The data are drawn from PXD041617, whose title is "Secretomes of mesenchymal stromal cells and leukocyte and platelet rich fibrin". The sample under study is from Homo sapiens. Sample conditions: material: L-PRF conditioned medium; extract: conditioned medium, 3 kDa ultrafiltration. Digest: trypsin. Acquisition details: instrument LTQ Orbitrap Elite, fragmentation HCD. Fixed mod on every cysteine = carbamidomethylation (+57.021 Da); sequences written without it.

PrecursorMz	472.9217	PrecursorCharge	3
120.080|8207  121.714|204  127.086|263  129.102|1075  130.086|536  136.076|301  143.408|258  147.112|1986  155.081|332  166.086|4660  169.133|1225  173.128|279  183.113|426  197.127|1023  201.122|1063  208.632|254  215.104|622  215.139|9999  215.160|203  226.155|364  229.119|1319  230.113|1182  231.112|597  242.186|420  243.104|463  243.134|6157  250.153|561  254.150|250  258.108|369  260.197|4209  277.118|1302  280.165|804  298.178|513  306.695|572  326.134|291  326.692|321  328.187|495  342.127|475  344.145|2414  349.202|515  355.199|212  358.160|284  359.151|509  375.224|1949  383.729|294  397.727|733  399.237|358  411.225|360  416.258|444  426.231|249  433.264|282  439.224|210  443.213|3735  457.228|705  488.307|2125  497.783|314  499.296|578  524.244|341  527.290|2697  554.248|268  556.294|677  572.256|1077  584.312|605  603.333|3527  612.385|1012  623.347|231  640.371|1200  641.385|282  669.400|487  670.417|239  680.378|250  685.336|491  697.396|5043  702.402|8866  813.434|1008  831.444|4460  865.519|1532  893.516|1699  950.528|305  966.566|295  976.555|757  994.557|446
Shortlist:
1. LREQLGPVTQEF	99%
PTMs: none
Monoisotopic mass: 1415.7409 Da
Intensity explained: 31%
Bonds covered: 8 of 11
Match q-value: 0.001
Protein: Apolipoprotein A-I (APOA1, P02647)
Position in protein: 84-95
Precursor neutral mass: 1415.743 Da
Peptide ends: one end was not made by the enzyme
Ion assignments:
ion	m/z
imm F	120.08
b2-NH3 2+	127.09
y1	166.09
int(GPV)	254.15
y2-H2O	277.12
int(PVT-H2O)	280.17
int(PVT)	298.18
b6 2+	349.20
int(GPVT)	355.20
b7 2+	397.73
b3	399.24
int(PVTQ)	426.23
b9 2+	497.78
a4	499.30
b4	527.29
b5-NH3	623.35
b5	640.37
a6	669.40
b6-NH3	680.38
b6	697.40
a8	865.52
b8	893.52
a9	966.57
b9-H2O	976.56
b9	994.56